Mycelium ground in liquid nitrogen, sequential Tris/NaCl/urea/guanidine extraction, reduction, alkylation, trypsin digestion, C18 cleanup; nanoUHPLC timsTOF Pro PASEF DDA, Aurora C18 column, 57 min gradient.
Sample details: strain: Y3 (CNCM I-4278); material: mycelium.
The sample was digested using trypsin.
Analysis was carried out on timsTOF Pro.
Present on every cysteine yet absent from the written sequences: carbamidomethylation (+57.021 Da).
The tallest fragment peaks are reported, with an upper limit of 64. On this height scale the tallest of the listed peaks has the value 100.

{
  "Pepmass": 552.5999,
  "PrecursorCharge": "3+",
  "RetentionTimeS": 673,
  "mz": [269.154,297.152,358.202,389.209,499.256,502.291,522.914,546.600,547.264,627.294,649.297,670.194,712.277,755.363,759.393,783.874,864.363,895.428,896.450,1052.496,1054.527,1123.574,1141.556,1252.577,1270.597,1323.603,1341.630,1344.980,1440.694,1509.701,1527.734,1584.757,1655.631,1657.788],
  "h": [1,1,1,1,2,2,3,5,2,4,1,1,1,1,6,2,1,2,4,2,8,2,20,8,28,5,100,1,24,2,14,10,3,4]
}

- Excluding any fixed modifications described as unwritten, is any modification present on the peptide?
  Nope.

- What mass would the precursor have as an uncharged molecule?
  1654.778 Da; that is (m/z − 1.00728) times 3.

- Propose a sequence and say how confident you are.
  AGSVAESGTHEQLVDR (very high, 99%)

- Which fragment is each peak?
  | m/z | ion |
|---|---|
| 389.209 | y3 |
| 502.291 | y4 |
| 759.393 | y6 |
| 896.450 | y7 |
| 499.256 | y8^2 |
| 1054.527 | y9 |
| 1141.556 | y10 |
| 1270.597 | y11 |
| 1341.630 | y12 |
| 1440.694 | y13 |
| 1527.734 | y14 |
| 1584.757 | y15 |
| 1252.577 | y11-18 |
| 627.294 | y11-17^2 |
| 1323.603 | y12-18 |
| 1509.701 | y14-18 |
| 755.363 | y14-18^2 |
| 783.874 | y15-18^2 |
| 297.152 | b4-18 |
| 546.600 | precursor-18^3 |

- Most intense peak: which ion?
  The peak at m/z 1341.630 comes from y12, that is, the last 12 residues (AESGTHEQLVDR), charge 1+.